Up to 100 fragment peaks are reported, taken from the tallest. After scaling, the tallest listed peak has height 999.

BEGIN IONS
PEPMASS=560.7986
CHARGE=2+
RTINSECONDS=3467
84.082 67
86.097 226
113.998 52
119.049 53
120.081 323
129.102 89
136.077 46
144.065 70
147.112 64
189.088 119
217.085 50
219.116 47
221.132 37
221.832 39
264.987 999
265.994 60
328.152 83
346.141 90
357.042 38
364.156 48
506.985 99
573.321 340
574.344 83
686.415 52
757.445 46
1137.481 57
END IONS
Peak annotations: 147.112: y1, 573.321: y5, 686.415: y6, 757.445: y7, 217.085: b2, 364.156: b3, 129.102: y1-H2O, 346.141: b3-H2O, 189.088: a2, 328.152: int. PET, 84.082: Imm-K-NH3, 86.097: Imm-L/I, 120.081: Imm-F
Best match: DTFAIPETVK, 99%
Molecular formula: C51H81N11O17 | Precursor mass error: +1.3 ppm | Matched intensity: 49% | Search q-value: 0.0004 | Protein match: Choline binding protein PcpA (pcpA, A0A0H2USF9) | Taxon: Streptococcus pneumoniae | Precursor neutral mass: 1119.583 Da

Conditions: The sample is from Streptococcus pneumoniae TIGR4. Proteins were digested with trypsin. Acquisition was done on Q Exactive HF.